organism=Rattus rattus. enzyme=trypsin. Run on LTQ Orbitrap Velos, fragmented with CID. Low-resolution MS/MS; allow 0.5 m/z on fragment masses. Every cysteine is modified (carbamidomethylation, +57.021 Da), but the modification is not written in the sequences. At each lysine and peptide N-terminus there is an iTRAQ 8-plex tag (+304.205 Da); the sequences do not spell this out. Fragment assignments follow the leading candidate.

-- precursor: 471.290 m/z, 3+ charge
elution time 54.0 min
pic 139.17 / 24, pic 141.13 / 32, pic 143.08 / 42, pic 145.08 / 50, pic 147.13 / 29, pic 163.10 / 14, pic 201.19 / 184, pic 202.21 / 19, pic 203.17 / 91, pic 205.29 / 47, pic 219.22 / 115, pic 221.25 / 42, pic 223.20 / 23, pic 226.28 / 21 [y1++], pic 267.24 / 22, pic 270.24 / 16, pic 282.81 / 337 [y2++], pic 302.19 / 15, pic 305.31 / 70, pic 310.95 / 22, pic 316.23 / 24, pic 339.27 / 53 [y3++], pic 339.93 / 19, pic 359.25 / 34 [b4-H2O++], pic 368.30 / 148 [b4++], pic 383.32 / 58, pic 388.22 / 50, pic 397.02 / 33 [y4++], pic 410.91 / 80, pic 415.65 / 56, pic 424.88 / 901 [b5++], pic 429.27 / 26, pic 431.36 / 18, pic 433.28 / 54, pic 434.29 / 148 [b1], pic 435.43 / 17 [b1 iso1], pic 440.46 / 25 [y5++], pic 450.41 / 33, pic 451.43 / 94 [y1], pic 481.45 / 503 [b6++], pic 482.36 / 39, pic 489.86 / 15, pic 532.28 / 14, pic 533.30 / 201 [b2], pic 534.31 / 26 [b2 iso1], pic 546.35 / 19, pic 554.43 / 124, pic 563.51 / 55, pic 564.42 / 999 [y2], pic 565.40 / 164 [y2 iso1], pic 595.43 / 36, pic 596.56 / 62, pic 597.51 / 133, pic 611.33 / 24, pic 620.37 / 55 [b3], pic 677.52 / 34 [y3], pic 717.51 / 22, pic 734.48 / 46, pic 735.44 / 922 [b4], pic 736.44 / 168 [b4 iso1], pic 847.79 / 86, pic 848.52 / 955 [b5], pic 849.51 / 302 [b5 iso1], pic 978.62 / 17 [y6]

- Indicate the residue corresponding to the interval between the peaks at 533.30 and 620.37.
  Gap: 87.07 | Match: serine (S) | Residue mass: 87.03

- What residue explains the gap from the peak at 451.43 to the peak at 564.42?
  They sit 112.99 apart, and that matches leucine or isoleucine (L/I) (residue mass 113.08).

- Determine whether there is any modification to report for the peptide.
  No modifications to list.

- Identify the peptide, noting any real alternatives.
  EVSDLIK
Probability correct: 0.99
Alternatives: none

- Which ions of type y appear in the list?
  y1, y2, y3, y4, y5 and y6.

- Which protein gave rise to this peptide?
  Nucleoporin 205 (Nup205, A0A8I5ZJ67, Rattus norvegicus), residues 257 to 263.

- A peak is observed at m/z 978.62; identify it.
  The peak at m/z 978.62 is assigned to y6, which represents the last 6 residues (VSDLIK), charge 1+.